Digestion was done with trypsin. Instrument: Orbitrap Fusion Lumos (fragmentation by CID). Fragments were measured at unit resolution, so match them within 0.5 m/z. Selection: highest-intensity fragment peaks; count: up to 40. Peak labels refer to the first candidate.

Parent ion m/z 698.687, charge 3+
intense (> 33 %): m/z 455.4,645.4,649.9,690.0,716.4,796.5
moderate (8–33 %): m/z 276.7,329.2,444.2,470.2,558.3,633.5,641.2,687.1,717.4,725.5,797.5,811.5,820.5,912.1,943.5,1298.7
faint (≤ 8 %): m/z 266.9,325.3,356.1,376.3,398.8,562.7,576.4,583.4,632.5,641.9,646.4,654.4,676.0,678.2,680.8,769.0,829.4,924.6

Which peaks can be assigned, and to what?
y3 329.2 | y4 444.2 | y5 558.3 | y6 645.4 | y7 716.4 | y8 829.4 | y9 943.5 | y12 1298.7 | y12++ 649.9 | y15++ 820.5 | b3 455.4 | b4++ 276.7 | b5++ 325.3 | b6 796.5 | b6++ 398.8 | b9++ 576.4 | b10++ 633.5 | b11++ 690.0 | b12++ 725.5 | b13++ 769.0 | b16++ 912.1 | y8-H2O or y15-H2O++ 811.5 | y6 iso1 646.4 | y7 iso1 717.4 | b6 iso1 797.5

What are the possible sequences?
1) (tmt)-GPAPPFPEENIASNDGPR: secure